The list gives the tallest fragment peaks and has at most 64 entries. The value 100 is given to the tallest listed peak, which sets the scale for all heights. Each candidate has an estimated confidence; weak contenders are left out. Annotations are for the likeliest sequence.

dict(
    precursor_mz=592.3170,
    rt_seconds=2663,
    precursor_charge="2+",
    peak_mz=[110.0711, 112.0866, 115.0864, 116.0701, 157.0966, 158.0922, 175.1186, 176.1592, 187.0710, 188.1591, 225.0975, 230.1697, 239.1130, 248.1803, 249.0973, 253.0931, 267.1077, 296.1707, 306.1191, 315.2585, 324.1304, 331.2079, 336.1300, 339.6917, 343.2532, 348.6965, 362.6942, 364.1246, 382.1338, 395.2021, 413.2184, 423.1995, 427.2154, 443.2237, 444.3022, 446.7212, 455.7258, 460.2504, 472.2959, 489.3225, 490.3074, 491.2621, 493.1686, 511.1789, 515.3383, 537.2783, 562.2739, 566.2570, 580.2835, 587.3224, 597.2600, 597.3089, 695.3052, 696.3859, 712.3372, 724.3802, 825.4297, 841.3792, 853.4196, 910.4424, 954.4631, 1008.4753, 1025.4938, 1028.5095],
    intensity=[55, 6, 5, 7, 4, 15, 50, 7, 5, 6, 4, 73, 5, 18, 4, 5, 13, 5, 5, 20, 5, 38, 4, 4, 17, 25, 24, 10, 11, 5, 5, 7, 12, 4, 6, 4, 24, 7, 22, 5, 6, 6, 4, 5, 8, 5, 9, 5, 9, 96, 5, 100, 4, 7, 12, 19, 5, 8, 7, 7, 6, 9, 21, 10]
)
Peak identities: 175.1186: y1 +R | 331.2079: y3 +GV | 460.2504: y4 +E | 597.3089: y5 +H | 712.3372: y6 +N(deam) | 841.3792: y7 +E | 343.2532: b1 +(tmt)-I | 472.2959: b2 +E | 587.3224: b3 +N(deam) | 724.3802: b4 +H | 362.6942: b4++ | 853.4196: b5 +E | 427.2154: b5++ | 910.4424: b6 +G | 455.7258: b6++ | 158.0922: y1-NH3 | 443.2237: y4-NH3 | 580.2835: y5-NH3 | 695.3052: y6-NH3 | 446.7212: b6-H2O++ | 315.2585: a1 | 444.3022: a2 | 696.3859: a4 | 825.4297: a5 | 157.0966: int GV | 187.0710: int EG | 225.0975: int N(deam)H-CO | 239.1130: int HE-CO | 249.0973: int HE-H2O | 253.0931: int N(deam)H | 267.1077: int HE | 306.1191: int HEG-H2O | 324.1304: int HEG | 364.1246: int EN(deam)H-H2O | 382.1338: int EN(deam)H | 423.1995: int HEGV | 511.1789: int EN(deam)HE | 110.0711: immonium H | 112.0866: immonium R-NH3 | 230.1697: whole tag
Peptide: (tmt)-IEN(deam)HEGVR, 99%
Molecular formula: C47[13C]4H83N14[15N]O17
Calculated monoisotopic mass: 1182.6196 Da
Precursor error: -0.1 ppm
Backbone bonds with an ion: 7 of 7
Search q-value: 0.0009
Protein match: Pyruvate kinase PKM (PKM, P14618)
Position in protein: 271-278
Taxon: Homo sapiens
Neutral mass: 1182.619 Da
Residues whose order the peaks leave open: none

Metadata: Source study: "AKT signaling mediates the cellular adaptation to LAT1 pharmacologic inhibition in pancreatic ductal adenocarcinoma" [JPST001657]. Organism: Homo sapiens. Recorded for this sample: strain: MIA PaCa-2; material: cells. Proteolysis: trypsin. Spectra were acquired on Q Exactive.